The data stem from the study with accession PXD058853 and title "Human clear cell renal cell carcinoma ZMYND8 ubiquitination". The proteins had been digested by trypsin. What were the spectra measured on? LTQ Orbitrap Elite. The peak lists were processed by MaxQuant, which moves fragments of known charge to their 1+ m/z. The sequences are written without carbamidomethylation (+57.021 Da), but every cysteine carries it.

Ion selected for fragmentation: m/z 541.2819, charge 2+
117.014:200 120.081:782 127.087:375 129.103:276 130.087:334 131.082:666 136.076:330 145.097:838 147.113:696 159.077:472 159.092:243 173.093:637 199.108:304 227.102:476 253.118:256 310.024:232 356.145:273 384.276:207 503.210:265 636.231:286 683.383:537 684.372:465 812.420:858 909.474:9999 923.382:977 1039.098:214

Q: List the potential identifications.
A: ATPEEFFLK (very high)

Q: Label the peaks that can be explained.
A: 909.474 = y7 | 812.420 = y6 | 145.097 = a2 | 120.081 = immonium F | 147.113 = y1 | 173.093 = b2 | 683.383 = y5 | 227.102 = internal-PE | 130.087 = y1-17 | 199.108 = internal-TP | 129.103 = y1-18 | 356.145 = internal-PEE

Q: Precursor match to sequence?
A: Taking 541.2819 as the calculated m/z, the error equals +0.1 ppm.